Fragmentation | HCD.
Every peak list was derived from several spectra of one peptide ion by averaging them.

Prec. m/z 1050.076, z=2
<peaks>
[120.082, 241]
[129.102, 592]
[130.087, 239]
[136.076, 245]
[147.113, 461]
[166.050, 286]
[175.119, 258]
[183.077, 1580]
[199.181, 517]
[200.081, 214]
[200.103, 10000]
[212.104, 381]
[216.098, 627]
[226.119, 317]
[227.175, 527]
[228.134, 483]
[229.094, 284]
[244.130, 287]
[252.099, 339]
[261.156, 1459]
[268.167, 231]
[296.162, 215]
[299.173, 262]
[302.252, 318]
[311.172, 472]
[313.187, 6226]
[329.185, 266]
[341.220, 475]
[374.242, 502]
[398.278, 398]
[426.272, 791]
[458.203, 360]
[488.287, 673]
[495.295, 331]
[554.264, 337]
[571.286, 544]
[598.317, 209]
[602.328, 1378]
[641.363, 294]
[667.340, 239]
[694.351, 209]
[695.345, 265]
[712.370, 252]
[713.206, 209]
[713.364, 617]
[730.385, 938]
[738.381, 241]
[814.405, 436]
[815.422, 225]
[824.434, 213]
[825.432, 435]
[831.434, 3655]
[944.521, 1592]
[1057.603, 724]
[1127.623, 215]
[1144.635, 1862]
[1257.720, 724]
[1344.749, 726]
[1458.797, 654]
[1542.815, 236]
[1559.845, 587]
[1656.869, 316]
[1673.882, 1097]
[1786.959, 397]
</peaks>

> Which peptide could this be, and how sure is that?
(+14.02)-AQVINTNSLSLITQNNINK [very strong]

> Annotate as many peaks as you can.
129.102 y1-H2O, 130.087 y1-NH3, 147.113 y1, 199.181 int. LI-CO, 216.098 int. NT, 227.175 int. LI, 228.134 int. QV, 229.094 int. NN, 244.130 y2-NH3, 261.156 y2, 296.162 b3-NH3, 311.172 int. INT-H2O, 313.187 b3, 329.185 int. INT, 341.220 int. QVI, 374.242 y3, 398.278 a4, 426.272 b4, 458.203 int. TQNN, 488.287 y4, 602.328 y5, 641.363 b6, 713.364 y6-NH3, 730.385 y6, 738.381 b7-NH3, 814.405 y7-NH3, 815.422 y7-NH3 isotope, 824.434 b8-H2O, 831.434 y7, 944.521 y8, 1057.603 y9, 1144.635 y10, 1257.720 y11, 1344.749 y12, 1458.797 y13, 1542.815 y14-NH3, 1559.845 y14, 1656.869 y15-NH3, 1673.882 y15, 1786.959 y16